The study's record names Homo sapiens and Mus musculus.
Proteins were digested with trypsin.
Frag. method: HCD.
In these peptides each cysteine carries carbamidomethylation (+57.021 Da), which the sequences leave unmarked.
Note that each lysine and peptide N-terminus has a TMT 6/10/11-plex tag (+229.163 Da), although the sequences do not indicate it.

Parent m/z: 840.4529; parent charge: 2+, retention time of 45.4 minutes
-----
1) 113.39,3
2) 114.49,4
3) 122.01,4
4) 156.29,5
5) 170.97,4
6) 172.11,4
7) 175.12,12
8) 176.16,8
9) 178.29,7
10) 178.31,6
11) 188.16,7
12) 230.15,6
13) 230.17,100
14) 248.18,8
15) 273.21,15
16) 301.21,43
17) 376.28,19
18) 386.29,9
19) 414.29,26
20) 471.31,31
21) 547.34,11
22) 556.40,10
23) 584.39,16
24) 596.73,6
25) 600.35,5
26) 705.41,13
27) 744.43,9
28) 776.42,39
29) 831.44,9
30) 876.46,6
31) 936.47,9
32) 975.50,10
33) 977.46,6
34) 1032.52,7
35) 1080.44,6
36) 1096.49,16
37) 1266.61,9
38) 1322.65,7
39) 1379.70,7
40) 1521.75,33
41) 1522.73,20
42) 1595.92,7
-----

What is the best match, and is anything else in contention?
ALGICCAGTGNK (confidence 99%)

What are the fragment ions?
230.17	whole tag
301.21	b1
471.31	b3
414.29	b2
376.28	y1
1096.49	y8
584.39	b4
273.21	a1
705.41	y5
547.34	y3
975.50	b7
556.40	a4
936.47	y7
744.43	b5
1266.61	y10
831.44	parent-H2O 2+
386.29	a2
1379.70	y11
1032.52	b8

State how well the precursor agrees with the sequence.
Taking 840.4523 as the calculated m/z, the error equals +0.7 ppm.

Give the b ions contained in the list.
b1, b2, b3, b4, b5, b7 and b8.

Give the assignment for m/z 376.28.
The identity of the m/z 376.28 peak is y1: the last residue (K), charge 1+.

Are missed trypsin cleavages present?
No missed cleavages.